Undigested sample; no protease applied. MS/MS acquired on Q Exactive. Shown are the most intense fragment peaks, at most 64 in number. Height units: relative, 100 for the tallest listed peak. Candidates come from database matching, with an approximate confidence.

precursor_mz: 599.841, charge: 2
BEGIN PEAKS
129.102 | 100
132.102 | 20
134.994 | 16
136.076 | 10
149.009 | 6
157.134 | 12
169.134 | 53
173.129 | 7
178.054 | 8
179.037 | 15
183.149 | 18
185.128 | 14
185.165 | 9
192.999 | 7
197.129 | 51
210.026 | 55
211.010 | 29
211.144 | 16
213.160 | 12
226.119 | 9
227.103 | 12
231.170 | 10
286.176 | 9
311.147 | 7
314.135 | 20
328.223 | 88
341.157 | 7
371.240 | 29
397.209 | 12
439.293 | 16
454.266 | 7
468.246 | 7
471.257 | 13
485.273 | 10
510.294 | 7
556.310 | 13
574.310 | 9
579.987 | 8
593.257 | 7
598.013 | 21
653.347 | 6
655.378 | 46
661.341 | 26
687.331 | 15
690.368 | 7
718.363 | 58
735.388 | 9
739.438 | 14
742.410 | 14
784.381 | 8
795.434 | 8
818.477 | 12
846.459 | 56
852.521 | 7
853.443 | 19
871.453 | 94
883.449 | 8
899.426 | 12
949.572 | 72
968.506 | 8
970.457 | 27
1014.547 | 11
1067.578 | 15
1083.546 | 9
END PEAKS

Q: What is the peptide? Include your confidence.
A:
1. LAKDGAVSEPVL	99%

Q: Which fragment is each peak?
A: 132.10 y1, 157.13 a2, 185.13 b2, 213.16 y2-18, 231.17 y2, 314.14 internal SEP, 328.22 y3, 468.25 b5-17, 485.27 b5, 556.31 b6, 655.38 b7, 742.41 b8, 853.44 b9-18, 871.45 b9, 968.51 b10, 1014.55 y10, 1067.58 b11

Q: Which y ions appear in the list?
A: y1, y2, y3 and y10.

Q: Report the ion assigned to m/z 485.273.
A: m/z 485.273 is assigned as b5, that is, the first 5 residues (LAKDG), charge 1+.